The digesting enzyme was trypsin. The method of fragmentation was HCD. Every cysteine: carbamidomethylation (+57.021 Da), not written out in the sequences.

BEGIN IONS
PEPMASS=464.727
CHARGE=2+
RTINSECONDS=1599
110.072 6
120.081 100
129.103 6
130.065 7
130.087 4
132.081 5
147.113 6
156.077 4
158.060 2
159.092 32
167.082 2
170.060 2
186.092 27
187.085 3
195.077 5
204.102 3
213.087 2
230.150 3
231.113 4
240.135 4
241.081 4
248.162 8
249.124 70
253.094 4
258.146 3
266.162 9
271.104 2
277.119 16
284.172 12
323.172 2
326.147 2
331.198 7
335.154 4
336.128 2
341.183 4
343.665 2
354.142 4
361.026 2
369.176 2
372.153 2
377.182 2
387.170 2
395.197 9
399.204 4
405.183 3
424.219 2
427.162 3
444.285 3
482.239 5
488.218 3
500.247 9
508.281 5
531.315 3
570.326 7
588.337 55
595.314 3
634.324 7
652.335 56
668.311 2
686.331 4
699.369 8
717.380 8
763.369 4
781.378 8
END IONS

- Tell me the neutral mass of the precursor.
  927.439 Da = 2 × (m/z − 1.00728).

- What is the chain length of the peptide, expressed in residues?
  8 amino acid residues.

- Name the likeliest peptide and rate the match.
  1. FEGSLM[Oxidation]TK	firm

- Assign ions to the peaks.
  {"120.081": "imm F", "129.103": "y1-H2O", "130.087": "y1-NH3", "147.113": "y1", "230.150": "y2-H2O", "240.135": "int GSL-H2O", "248.162": "y2", "249.124": "a2", "258.146": "int GSL", "277.119": "b2", "331.198": "y3-CH4SO", "377.182": "y3-H2O", "395.197": "y3", "405.183": "int GSLM[Oxidation]", "444.285": "y4-CH4SO", "508.281": "y4", "531.315": "y5-CH4SO", "588.337": "y6-CH4SO", "595.314": "y5", "634.324": "y6-H2O", "652.335": "y6", "717.380": "y7-CH4SO", "763.369": "y7-H2O", "781.378": "y7"}

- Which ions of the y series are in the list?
  y1, y2, y3, y4, y5, y6 and y7.

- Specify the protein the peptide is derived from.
  Neuronal acetylcholine receptor subunit beta-3 (CHRNB3, Q05901), residues 125 to 132.

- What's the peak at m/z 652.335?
  Peak at m/z 652.335, assigned y6: the last 6 residues (GSLMTK), charge 1+.

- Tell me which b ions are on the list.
  b2.